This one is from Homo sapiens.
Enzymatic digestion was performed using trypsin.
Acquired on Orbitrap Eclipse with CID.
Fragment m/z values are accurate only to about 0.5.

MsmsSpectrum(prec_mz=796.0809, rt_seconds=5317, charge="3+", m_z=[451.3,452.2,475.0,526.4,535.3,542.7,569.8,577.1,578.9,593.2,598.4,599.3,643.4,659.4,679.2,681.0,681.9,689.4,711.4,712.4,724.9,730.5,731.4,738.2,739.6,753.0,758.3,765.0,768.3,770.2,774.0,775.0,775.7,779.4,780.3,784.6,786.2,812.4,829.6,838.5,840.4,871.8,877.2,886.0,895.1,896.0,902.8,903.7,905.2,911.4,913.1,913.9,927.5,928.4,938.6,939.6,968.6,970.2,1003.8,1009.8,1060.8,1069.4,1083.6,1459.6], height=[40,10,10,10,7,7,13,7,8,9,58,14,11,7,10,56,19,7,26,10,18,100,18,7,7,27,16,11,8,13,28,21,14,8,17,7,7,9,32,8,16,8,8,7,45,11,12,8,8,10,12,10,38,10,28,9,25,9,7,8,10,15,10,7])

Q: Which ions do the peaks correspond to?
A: 451.3 [y1] | 452.2 [y1 M+1] | 535.3 [b7²⁺] | 569.8 [b8-H2O²⁺] | 578.9 [b8²⁺] | 598.4 [y2] | 599.3 [y2 M+1] | 643.4 [b9-H2O²⁺] | 659.4 [y9²⁺] | 681.0 [b10²⁺] | 711.4 [y3] | 712.4 [y3 M+1] | 730.5 [b11²⁺] | 765.0 [b12-H2O²⁺] | 774.0 [b12²⁺] | 812.4 [b4] | 829.6 [b13-H2O²⁺] | 838.5 [b13²⁺] | 840.4 [y4] | 886.0 [b14-H2O²⁺] | 895.1 [b14²⁺] | 927.5 [y5] | 928.4 [y5 M+1] | 968.6 [b15²⁺] | 1069.4 [b7] | 1083.6 [y7] | 1459.6 [b11]

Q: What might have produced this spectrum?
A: [+304.2071]-NDFMGSLSFGVSELM[+15.9949]K[+304.2071] (99%)